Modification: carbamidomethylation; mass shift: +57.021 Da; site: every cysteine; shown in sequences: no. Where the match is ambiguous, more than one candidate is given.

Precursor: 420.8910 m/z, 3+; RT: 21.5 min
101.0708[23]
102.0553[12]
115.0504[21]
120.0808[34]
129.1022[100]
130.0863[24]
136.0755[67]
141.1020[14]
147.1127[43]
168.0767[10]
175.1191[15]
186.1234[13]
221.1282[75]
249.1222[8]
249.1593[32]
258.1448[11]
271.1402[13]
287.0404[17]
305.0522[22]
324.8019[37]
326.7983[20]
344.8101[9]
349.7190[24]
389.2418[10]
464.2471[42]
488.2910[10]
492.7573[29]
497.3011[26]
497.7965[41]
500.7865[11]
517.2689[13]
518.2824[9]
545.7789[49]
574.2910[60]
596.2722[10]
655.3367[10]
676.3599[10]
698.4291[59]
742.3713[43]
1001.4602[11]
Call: IYK[+114.0429]SHELEK
Posterior probability: 0.99
Close rivals: none
PTMs: a diglycine remnant of ubiquitin on K3; Molecular formula: C56H89N15O18; Theoretical neutral mass: 1259.6510 Da; Precursor mass error: +0.1 ppm; Share of listed intensity explained: 41%; Cleavages seen: 7 of 8; From protein: Anaphase-promoting complex subunit 1 (Anapc1, P53995); Observed mass: 1259.651 Da
Fragment annotation: y1 (147.1127), y3 (389.2418), y4 (518.2824), y5 (655.3367), y6 (742.3713), y7 2+ (492.7573), y8 2+ (574.2910), y1-H2O (129.1022), y1-NH3 (130.0863), y2-H2O (258.1448), a2 (249.1593), imm E (102.0553), imm Y (136.0755)

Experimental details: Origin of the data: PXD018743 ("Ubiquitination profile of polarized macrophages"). The sample is from Mus musculus. Urea lysis, DTT reduction, iodoacetamide alkylation, trypsin digestion, C18 desalting, K-ε-GG antibody enrichment (PTMScan); nanoLC on 30 cm C18 column, Q Exactive Plus data-dependent top 10, positive mode. Protein cleavage by trypsin. The fragments were produced by HCD.